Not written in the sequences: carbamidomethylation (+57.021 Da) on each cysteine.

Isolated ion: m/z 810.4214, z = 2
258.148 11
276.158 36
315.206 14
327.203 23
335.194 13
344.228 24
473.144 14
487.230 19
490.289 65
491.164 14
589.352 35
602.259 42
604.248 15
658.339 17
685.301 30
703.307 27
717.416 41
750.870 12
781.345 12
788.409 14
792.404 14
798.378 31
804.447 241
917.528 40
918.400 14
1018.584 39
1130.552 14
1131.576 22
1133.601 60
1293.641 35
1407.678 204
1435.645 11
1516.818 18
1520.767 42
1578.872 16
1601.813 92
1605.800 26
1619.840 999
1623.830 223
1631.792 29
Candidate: VLNCDTISQVK(hib)EK (90%)
Molecular formula: C68H118N18O25S
Calculated mass: 1618.8236 Da
Mass error: +2.9 ppm
Matched intensity: 77%
Bond coverage: 11 of 12
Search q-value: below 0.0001
Protein match: Plexin-B2 (Plxnb2, B2RXS4)
Residues: 1485-1497
Organism: Mus musculus
Precursor neutral mass: 1618.828 Da
Peak labels:
| m/z | ion |
|---|---|
| 258.148 | y2-H2O+ |
| 276.158 | y2+ |
| 327.203 | b3+ |
| 487.230 | b4+ |
| 490.289 | y3+ |
| 589.352 | y4+ |
| 602.259 | b5+ |
| 685.301 | b6-H2O+ |
| 703.307 | b6+ |
| 717.416 | y5+ |
| 798.378 | b7-H2O+ |
| 804.447 | y6+ |
| 917.528 | y7+ |
| 1018.584 | y8+ |
| 1130.552 | b10+ |
| 1133.601 | y9+ |
| 1293.641 | y10+ |
| 1407.678 | y11+ |
| 1520.767 | y12+ |
| 1619.840 | parent+ |

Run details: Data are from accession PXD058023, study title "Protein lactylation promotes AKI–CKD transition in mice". Sample: Mus musculus. Experimental condition: material: kidney. Proteins were proteolysed with trypsin. Acquisition instrument: timsTOF Pro. Peaks come from MaxQuant's processed lists, in which most multiply charged fragments are given as 1+.